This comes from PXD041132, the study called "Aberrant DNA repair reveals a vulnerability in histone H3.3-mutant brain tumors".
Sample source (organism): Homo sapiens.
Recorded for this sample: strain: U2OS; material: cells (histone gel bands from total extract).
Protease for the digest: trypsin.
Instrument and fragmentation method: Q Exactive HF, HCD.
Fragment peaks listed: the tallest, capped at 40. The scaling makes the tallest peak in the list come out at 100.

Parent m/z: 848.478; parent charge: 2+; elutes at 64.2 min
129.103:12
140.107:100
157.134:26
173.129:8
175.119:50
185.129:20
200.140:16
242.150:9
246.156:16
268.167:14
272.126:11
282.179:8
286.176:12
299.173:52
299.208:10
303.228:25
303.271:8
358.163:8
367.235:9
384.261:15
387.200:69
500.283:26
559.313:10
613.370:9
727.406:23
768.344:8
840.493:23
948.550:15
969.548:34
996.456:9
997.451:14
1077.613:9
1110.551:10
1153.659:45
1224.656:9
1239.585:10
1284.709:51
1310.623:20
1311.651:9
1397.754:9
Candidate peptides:
* LANIMK(prop)EINLLPDR | 0.90
Mods: propionylation on K6; Chemical formula: C75H130N20O22S; Monoisotopic mass: 1694.9389 Da; Intensity explained: 48%; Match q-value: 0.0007; Organism: Homo sapiens
Annotated peaks: a2 (157.134), y1 (175.119), b2 (185.129), b3 (299.173), y3 (387.200), y4 (500.283), y5 (613.370), y7 (840.493), b8 (969.548), y9 (1153.659), y10 (1284.709)